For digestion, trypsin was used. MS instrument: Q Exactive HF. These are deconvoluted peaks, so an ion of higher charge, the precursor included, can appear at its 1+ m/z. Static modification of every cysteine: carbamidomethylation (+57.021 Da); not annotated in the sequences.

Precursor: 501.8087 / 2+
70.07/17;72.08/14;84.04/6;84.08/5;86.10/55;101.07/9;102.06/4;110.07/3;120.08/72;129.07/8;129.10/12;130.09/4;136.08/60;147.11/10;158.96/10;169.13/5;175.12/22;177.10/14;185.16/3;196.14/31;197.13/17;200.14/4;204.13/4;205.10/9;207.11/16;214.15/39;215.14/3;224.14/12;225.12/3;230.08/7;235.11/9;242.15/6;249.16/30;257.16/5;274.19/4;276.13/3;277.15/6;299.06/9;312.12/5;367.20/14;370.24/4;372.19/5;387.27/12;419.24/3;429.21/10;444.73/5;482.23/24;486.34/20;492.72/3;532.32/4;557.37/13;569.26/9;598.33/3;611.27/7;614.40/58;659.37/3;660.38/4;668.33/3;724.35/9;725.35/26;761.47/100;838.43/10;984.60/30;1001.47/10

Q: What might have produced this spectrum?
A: QIFGAVIVR, 99%

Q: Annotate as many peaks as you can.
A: y7 = 761.47, imm F = 120.08, y6 = 614.40, imm L/I = 86.10, a2 = 214.15, y1 = 175.12, y4 = 486.34, internal FG-CO = 177.10, imm V = 72.08, y5 = 557.37, y3 = 387.27, b2-H2O = 224.14, b4-NH3 = 429.21, a1 = 101.07, internal FG = 205.10, internal GA = 129.07, imm Q-NH3 = 84.04, b2 = 242.15, b3-NH3 = 372.19, y2-NH3 = 257.16, y2 = 274.19, y3-NH3 = 370.24, b2-NH3 = 225.12, b6-H2O = 598.33, internal FGA = 276.13

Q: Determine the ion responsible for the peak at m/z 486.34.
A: m/z 486.34 is due to y4, that is, the last 4 residues (VIVR), charge 1+.

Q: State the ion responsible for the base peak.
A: The annotation at m/z 761.47 is y7, which stands for the last 7 residues (FGAVIVR), charge 1+.

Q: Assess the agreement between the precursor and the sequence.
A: Theoretical m/z 501.8084; mass error +0.6 ppm.

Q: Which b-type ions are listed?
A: b2.